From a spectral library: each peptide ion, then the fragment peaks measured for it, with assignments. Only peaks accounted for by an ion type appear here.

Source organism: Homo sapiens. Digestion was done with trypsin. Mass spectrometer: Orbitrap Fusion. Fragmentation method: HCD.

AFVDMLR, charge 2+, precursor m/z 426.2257
120.081	100	imm(F)
158.091	7	y1-NH3+
175.119	43	y1+
191.118	65	a2+
215.103	6	internal-VD
219.080	3	internal-DM-CO
219.112	11	b2+
247.076	4	internal-DM
271.177	16	y2-NH3+
288.205	9	y2+
346.142	9	internal-VDM
402.217	6	y3-NH3+
419.244	60	y3+
517.245	8	y4-NH3+
534.271	53	y4+
633.340	79	y5+
780.406	5	y6+
Chance of being right: 99%

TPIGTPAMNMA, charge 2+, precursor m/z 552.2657
171.112	22	a2+
199.108	22	b2+
221.095	43	y2+
312.191	16	b3+
351.205	15	b4-H2O+
369.212	39	b4+
414.179	47	internal-PAMN
452.250	30	b5-H2O+
470.260	63	b5+
620.340	50	b7-H2O+
638.352	100	b7+
751.379	43	b8-H2O+
769.387	53	b8+
855.440	13	a9+
865.425	46	b9-H2O+
866.417	33	b9-NH3+
883.436	59	b9+
Chance of being right: 99%

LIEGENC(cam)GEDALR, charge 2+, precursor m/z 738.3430
169.060	4	internal-EG-H2O
175.119	17	y1+
187.071	4	internal-EG
199.181	97	a2+
215.140	5	internal-IE-CO
227.176	32	b2+
243.134	9	internal-IE
275.080	3	internal-NC(cam)
288.204	6	y2+
298.103	5	internal-EGE-H2O
300.157	5	internal-IEG
316.112	5	internal-EGE
322.156	3	y6-NH3++
356.217	4	b3+
359.240	32	y3+
410.686	3	y7++
430.157	3	internal-EGEN
462.130	2	internal-C(cam)GED
467.709	3	y8++
474.267	20	y4+
542.283	2	b5+
603.310	9	y5+
642.324	3	y6-H2O+
660.333	51	y6+
803.336	4	y7-NH3+
820.362	38	y7+
917.378	8	y8-NH3+
934.405	60	y8+
1045.445	3	y9-H2O+
1046.415	3	y9-NH3+
1063.449	19	y9+
1103.448	5	y10-NH3+
1120.469	91	y10+
1231.502	23	y11-H2O+
1249.513	100	y11+
1362.597	4	y12+
Chance of being right: 99%

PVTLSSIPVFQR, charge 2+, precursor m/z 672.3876
120.081	10	imm(F)
169.133	58	a2+
173.128	4	internal-VT-CO
175.119	10	y1+
187.144	7	internal-TL-CO
197.128	32	b2+
201.123	9	internal-VT
215.139	6	internal-TL
280.165	17	b3-H2O+
298.176	33	b3+
393.251	5	b4-H2O+
411.265	4	b4+
450.247	4	y3+
532.286	3	y4-NH3+
567.310	3	b6-H2O+
629.341	18	y5-NH3+
646.368	81	y5+
759.452	16	y6+
846.484	33	y7+
933.518	80	y8+
1046.598	34	y9+
1129.633	3	y10-H2O+
1130.625	3	y10-NH3+
1147.646	100	y10+
1246.717	12	y11+
Chance of being right: 99%

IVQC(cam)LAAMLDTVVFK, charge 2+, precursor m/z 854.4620
120.081	58	imm(F)
129.102	55	y1-H2O+
147.112	44	y1+
185.164	44	a2+
213.159	45	b2+
294.179	33	y2+
341.218	40	b3+
393.250	35	y3+
501.251	20	b4+
593.367	29	y5+
684.348	27	y12++
708.400	24	y6+
739.378	35	b7-NH3+
821.474	38	y7+
952.520	51	y8+
1023.547	76	y9+
1094.592	100	y10+
1207.676	43	y11+
1367.702	32	y12+
Chance of being right: 99%

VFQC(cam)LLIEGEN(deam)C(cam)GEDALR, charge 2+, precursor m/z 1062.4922
120.081	17	imm(F)
175.119	18	y1+
219.150	14	a2+
246.127	9	internal-C(cam)L-CO
247.143	11	b2+
274.123	21	internal-C(cam)L
276.135	18	internal-FQ
288.203	6	y2+
289.095	17	internal-QC(cam)
359.242	30	y3+
375.204	23	b3+
387.206	29	internal-C(cam)LL
402.179	15	internal-QC(cam)L
436.167	16	internal-FQC(cam)
474.267	15	y4+
515.267	10	internal-QC(cam)LL
535.232	15	b4+
549.251	12	internal-FQC(cam)L
603.300	12	y5+
620.322	8	a5+
648.315	19	b5+
660.331	16	y6+
744.376	7	b6-NH3+
761.403	16	b6+
803.335	9	y7-NH3+
820.360	76	y7+
874.475	6	b7+
917.376	9	y8-H2O+
930.418	7	y16-H2O++
935.391	40	y8+
1064.435	11	y9+
1121.457	95	y10+
1232.491	18	y11-H2O+
1250.503	100	y11+
1363.588	72	y12+
1476.679	38	y13+
1589.759	12	y14+
Chance of being right: 99%